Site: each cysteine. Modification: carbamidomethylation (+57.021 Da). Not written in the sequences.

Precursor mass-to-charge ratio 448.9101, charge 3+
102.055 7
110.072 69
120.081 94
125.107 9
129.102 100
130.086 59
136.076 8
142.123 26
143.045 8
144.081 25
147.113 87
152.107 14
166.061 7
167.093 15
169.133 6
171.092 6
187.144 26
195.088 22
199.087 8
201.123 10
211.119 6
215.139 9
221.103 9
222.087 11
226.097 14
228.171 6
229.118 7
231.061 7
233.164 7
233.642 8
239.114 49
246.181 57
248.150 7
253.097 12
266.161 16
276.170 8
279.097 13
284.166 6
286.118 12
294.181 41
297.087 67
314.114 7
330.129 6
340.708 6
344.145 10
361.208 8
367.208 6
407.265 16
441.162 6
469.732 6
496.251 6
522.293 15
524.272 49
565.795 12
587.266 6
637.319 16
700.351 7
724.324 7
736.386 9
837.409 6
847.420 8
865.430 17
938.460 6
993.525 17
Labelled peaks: 147.113: y1, 294.181: y2, 407.265: y3, 522.293: y4, 637.319: y5, 736.386: y6, 865.430: y7, 993.525: y8, 565.795: y9++, 215.139: b2, 938.460: b8, 469.732: b8++, 129.102: y1-H2O, 130.086: y1-NH3, 276.170: y2-H2O, 847.420: y7-H2O, 187.144: a2, 201.123: internal EV-CO, 211.119: internal TH-CO, 221.103: internal TH-H2O, 229.118: internal EV, 231.061: internal DD, 239.114: internal TH, 266.161: internal HK, 330.129: internal VDD, 344.145: internal EVD, 367.208: internal THK, 496.251: internal THKE, 102.055: Imm-E, 110.072: Imm-H, 120.081: Imm-F
Sequences that fit:
  LTHKEVDDLFK | 99%
Mods: none
Molecular formula: C61H97N15O19
Precursor error: -0.0 ppm
Share of listed intensity explained: 61%
Bonds covered: 9 of 10
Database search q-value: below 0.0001
From protein: Calmodulin-like protein 4 (Calml4, Q91WQ9)
Position in protein: 117-127

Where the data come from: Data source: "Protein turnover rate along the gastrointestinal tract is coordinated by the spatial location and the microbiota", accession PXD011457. Biological source: Mus musculus. Sample conditions: fraction: SAX fraction pH 3. The sample was digested using trypsin. The experiment used HCD for fragmentation.